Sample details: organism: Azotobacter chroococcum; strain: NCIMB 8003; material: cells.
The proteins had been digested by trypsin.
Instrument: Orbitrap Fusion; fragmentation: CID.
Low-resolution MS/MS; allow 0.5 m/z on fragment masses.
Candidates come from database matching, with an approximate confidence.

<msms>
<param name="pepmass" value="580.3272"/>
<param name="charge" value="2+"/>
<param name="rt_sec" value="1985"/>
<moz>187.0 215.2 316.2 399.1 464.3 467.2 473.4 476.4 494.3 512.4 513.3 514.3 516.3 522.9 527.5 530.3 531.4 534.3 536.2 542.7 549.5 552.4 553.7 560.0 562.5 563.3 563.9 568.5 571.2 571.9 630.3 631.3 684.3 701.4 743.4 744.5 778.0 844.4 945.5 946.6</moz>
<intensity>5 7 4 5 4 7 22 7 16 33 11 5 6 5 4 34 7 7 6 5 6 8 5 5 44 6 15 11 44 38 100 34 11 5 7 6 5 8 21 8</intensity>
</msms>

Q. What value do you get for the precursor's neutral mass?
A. With 1.00728 as the proton mass, (m/z − 1.00728) × 2 = 1158.640 Da.

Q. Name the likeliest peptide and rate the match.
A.
1) TLTTLPGNSQK (99%)

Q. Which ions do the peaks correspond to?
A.
630.3  y6
571.2  parent-H2O++
530.3  b5
631.3  y6 iso1
512.4  b5-H2O
473.4  y9++
945.5  y9
513.3  b5-H2O iso1
684.3  b7
946.6  y9 iso1
844.4  y8
531.4  b5 iso1
743.4  y7
215.2  b2
516.3  y5-NH3
187.0  a2
399.1  b4-H2O
316.2  b3